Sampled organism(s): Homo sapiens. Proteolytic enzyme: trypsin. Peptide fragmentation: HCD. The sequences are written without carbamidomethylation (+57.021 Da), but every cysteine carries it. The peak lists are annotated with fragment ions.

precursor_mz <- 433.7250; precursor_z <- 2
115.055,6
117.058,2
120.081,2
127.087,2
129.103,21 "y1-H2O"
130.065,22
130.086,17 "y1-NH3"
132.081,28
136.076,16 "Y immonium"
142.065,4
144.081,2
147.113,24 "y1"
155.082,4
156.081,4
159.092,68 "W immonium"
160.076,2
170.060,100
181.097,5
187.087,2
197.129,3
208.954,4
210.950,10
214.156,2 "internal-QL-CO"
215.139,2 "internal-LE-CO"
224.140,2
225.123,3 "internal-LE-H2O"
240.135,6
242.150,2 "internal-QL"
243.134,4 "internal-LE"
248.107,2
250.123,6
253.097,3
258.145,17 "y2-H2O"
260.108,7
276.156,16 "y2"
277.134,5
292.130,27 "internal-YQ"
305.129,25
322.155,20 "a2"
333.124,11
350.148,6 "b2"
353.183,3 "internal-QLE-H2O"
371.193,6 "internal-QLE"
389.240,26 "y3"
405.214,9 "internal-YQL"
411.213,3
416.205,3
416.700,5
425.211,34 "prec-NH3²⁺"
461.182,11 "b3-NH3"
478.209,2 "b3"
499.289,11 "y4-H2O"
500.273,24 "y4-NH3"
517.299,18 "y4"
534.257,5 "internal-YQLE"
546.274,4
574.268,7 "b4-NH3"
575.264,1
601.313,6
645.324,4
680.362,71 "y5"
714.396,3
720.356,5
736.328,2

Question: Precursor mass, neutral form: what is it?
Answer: 865.435 Da, which is the difference m/z − 1.00728 multiplied by 2.

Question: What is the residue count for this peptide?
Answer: It has 6 residues.

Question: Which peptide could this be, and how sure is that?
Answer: WYQLEK (confidence 0.99)

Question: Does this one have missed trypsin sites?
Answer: None.

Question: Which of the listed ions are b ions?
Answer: b2 and b3.

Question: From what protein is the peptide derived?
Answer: Homeobox-containing protein 1 (HMBOX1, Q6NT76), residues 224 to 229.

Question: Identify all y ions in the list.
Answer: y1, y2, y3, y4 and y5.